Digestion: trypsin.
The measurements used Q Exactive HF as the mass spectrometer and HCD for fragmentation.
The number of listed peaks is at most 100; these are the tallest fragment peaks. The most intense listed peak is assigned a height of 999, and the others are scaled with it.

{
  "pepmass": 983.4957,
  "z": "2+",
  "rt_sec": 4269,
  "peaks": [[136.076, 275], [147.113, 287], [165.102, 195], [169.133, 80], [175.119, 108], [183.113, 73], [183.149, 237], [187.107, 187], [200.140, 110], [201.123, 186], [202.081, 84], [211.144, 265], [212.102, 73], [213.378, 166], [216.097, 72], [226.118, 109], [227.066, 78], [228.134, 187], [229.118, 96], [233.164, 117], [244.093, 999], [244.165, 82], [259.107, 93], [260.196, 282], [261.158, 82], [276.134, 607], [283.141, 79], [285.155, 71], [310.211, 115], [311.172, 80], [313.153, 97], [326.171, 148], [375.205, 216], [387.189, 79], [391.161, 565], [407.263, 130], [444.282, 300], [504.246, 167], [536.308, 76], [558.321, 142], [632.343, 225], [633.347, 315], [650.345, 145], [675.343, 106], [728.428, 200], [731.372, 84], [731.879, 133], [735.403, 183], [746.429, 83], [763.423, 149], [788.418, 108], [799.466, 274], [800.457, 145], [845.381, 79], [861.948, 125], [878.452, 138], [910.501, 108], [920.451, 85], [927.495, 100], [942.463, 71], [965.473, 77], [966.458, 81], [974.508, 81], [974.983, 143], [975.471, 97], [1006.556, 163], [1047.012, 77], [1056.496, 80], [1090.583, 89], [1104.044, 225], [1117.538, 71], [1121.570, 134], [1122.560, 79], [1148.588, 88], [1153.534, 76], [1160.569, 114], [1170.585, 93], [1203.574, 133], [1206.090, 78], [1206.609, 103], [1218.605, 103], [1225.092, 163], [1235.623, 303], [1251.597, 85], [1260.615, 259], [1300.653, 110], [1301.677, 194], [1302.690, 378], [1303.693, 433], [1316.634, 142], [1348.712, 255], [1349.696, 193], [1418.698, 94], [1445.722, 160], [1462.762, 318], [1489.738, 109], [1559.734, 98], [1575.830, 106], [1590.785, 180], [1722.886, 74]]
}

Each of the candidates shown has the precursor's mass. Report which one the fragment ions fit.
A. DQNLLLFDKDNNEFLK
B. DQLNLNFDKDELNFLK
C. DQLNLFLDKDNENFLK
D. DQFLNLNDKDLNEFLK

Answer: D, DQFLNLNDKDLNEFLK. The b and y ion matches total 11 for A, 12 for B, 12 for C and 24 for D.

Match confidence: confident, 99%
Fragment assignments:
147.113,y1
216.097,a2
227.066,b2-NH3
244.093,b2
260.196,y2
375.205,internal FLN
391.161,b3
407.263,y3
504.246,b4
536.308,y4
632.343,y5-H2O
650.345,y5
731.372,b6
731.879,y12(2+)
763.423,y6
788.418,y13(2+)
845.381,b14-NH3(2+)
861.948,y14(2+)
878.452,y7
974.508,precursor-H2O(2+)
974.983,precursor-NH3(2+)
1006.556,y8
1121.570,y9
1203.574,b10
1218.605,y10-NH3
1235.623,y10
1316.634,b11
1348.712,y11
1445.722,y12-NH3
1462.762,y12
1559.734,b13
1575.830,y13
1722.886,y14